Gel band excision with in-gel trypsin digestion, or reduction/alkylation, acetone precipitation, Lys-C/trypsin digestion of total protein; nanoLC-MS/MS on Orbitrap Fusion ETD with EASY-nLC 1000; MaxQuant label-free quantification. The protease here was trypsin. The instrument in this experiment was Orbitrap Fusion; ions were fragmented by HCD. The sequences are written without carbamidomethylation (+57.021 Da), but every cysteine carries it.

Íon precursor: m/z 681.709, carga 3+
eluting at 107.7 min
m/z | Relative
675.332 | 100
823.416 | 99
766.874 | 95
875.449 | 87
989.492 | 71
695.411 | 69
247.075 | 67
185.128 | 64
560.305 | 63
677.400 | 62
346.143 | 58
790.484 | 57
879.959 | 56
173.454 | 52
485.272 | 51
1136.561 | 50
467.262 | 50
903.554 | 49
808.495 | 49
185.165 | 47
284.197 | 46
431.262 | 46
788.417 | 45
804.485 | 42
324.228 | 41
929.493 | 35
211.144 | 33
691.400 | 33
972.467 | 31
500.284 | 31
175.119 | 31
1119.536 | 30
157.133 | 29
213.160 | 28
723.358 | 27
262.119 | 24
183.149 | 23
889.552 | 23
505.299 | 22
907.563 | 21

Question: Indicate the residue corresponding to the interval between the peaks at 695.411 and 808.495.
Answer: The match is leucine or isoleucine (L/I): gap 113.084, residue mass 113.084.

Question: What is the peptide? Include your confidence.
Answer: ENKLPIIVFNSLDEGNLK
Estimated confidence: near certain
Not ruled out: none found

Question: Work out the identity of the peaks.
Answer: 431.262 -> y4 | 560.305 -> y5 | 675.332 -> y6 | 788.417 -> y7 | 875.449 -> y8 | 989.492 -> y9 | 1136.561 -> y10 | 485.272 -> b4 | 695.411 -> b6 | 808.495 -> b7 | 907.563 -> b8 | 972.467 -> y9-NH3 | 1119.536 -> y10-NH3 | 467.262 -> b4-H2O | 677.400 -> b6-H2O | 790.484 -> b7-H2O | 889.552 -> b8-H2O | 183.149 -> int. LP-CO | 185.165 -> int. IV-CO | 211.144 -> int. LP | 213.160 -> int. IV | 262.119 -> int. FN | 324.228 -> int. LPI

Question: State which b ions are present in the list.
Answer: b4, b6, b7 and b8.